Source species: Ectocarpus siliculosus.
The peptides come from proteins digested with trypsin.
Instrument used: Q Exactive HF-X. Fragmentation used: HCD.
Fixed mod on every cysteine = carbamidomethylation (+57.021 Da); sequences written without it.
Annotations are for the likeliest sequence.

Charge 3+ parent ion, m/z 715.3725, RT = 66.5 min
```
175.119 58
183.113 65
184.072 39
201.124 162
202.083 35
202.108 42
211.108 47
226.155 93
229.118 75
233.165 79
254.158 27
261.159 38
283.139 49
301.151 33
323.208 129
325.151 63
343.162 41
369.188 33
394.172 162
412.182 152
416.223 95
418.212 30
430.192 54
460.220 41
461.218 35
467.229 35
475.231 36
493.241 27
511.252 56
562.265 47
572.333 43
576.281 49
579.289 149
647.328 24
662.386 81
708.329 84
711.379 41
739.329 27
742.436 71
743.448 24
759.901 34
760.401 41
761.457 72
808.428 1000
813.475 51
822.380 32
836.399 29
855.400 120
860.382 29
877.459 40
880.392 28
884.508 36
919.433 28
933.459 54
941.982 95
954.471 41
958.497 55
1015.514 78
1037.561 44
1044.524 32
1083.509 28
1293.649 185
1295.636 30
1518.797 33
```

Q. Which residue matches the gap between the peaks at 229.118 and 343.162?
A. Spacing 114.044 -> asparagine (N), residue mass 114.043.

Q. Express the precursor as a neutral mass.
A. From (m/z − 1.00728) × 3 we get 2143.096 Da.

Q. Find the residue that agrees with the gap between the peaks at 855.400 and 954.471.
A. They sit 99.071 apart, and that matches valine (V) (residue mass 99.068).

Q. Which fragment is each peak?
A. 175.119 y1 +R; 416.223 y4 +GPS; 579.289 y5 +Y; 708.329 y6 +E; 855.400 y7 +F; 954.471 y8 +V; 1083.509 y9 +E; 1293.649 y11 +PL; 647.328 y11++; 711.379 y12++ +K; 1518.797 y13 +P; 759.901 y13++; 808.428 y14++ +P; 958.497 y17++ +NSV; 229.118 b2 +EV; 343.162 b3 +N; 430.192 b4 +S; 941.982 b17++; 562.265 y5-NH3; 211.108 b2-H2O; 325.151 b3-H2O; 412.182 b4-H2O; 511.252 b5-H2O; 933.459 b17-NH3++; 201.124 a2; 184.072 NS-H2O internal; 202.083 NS internal; 226.155 PK internal; 283.139 VNS-H2O internal; 301.151 VNS internal; 323.208 PPK internal; 662.386 PPKPLE internal; 760.401 y13++ iso1

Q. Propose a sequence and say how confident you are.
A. EVNSVPPKPLEVFEYGPSR
Confidence in the match: high, 99%

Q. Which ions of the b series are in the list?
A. b2, b3, b4 and b17.

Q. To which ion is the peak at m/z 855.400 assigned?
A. m/z 855.400 represents y7, namely the last 7 residues (FEYGPSR), charge 1+.

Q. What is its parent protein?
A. Uncharacterized protein (Esi_0143_0009, D7FKB3), residues 86 to 104.

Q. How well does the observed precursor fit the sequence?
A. The theoretical value, m/z 715.3723, yields a relative error of +0.3 ppm.